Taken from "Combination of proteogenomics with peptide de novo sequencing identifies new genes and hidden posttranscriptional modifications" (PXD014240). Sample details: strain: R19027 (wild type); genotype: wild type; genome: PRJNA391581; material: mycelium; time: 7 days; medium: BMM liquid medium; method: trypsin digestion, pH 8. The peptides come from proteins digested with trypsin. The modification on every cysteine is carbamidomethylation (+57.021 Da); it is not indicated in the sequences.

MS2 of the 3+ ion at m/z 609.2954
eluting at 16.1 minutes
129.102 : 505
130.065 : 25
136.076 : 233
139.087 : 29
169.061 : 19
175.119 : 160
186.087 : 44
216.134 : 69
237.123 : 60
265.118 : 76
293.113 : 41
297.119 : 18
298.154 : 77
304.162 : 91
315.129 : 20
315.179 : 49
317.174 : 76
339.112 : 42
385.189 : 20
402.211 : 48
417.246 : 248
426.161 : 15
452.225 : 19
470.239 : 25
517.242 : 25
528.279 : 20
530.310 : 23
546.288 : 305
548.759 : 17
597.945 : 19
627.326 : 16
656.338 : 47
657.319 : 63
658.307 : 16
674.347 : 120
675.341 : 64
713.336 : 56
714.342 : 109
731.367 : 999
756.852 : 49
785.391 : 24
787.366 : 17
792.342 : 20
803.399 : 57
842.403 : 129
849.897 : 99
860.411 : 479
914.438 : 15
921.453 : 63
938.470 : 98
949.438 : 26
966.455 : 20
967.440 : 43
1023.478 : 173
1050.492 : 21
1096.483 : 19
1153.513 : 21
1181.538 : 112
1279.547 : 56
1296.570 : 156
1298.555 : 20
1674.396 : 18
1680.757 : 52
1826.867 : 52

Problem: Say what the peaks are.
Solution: 175.119 [y1], 304.162 [y2], 417.246 [y3], 546.288 [y4], 674.347 [y5], 731.367 [y6], 860.411 [y7], 1023.478 [y8], 1181.538 [y10], 1296.570 [y11], 315.179 [b2], 402.211 [b3], 530.310 [b4], 803.399 [b7], 528.279 [y4-H2O], 656.338 [y5-H2O], 657.319 [y5-NH3], 714.342 [y6-NH3], 842.403 [y7-H2O], 1279.547 [y11-NH3], 1680.757 [y14-NH3], 298.154 [b2-NH3], 385.189 [b3-NH3], 627.326 [b5-H2O], 785.391 [b7-H2O], 949.438 [b8-NH3], 186.087 [int. GQ], 216.134 [int. SK], 237.123 [int. TY-CO], 265.118 [int. TY], 293.113 [int. YE], 297.119 [int. EGQ-H2O], 315.129 [int. EGQ], 517.242 [int. WSKN[+0.9840]], 136.076 [Y immonium]

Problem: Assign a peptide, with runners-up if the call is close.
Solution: KWSKN[+0.9840]GTYEGQELER - almost certain

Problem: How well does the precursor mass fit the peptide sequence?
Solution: Theory gives m/z 609.2954; the error is then +0.1 ppm.

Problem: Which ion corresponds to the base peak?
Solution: The m/z 731.367 peak is y6, meaning the last 6 residues (GQELER), charge 1+.

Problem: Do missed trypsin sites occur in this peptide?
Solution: The enzyme failed to cut after K1 and K4, giving a count of 2.